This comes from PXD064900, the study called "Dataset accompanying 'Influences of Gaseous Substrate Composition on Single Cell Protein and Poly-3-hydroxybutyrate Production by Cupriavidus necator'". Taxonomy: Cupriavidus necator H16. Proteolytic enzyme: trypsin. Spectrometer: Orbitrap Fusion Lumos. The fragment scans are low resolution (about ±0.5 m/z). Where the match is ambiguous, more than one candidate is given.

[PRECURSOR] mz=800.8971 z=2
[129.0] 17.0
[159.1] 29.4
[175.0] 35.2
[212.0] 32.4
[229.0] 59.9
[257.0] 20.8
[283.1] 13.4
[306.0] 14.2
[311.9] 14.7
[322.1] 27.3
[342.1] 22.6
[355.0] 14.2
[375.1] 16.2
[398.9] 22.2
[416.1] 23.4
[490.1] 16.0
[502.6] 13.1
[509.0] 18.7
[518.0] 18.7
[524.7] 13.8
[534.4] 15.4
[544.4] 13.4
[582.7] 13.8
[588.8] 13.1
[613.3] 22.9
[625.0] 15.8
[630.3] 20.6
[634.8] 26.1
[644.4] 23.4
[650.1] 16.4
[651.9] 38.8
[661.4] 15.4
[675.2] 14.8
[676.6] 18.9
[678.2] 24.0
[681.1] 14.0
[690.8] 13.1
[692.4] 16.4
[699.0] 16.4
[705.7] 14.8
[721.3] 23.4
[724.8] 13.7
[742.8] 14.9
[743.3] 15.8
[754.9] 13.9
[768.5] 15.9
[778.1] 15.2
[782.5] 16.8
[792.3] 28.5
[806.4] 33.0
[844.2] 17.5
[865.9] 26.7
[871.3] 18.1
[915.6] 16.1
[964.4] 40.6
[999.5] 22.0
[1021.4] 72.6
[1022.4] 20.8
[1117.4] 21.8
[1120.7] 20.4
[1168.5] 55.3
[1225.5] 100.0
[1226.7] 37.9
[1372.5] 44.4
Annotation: 175.0 = y1 | 322.1 = y2 | 692.4 = y6 | 806.4 = y7 | 964.4 = y9 | 1021.4 = y10 | 1168.5 = y11 | 1225.5 = y12 | 613.3 = y12²⁺ | 1372.5 = y13 | 229.0 = b2 | 212.0 = b2-NH3 | 416.1 = b4-NH3 | 778.1 = b8-NH3 | 1022.4 = y10 M+1
Best candidate: NNFGFGGTNGTLVFR (confident)
Calculated mass: 1599.7794 Da; Share of listed intensity explained: 40%; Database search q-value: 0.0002; Protein's organism: Cupriavidus necator; Measured neutral mass: 1599.780 Da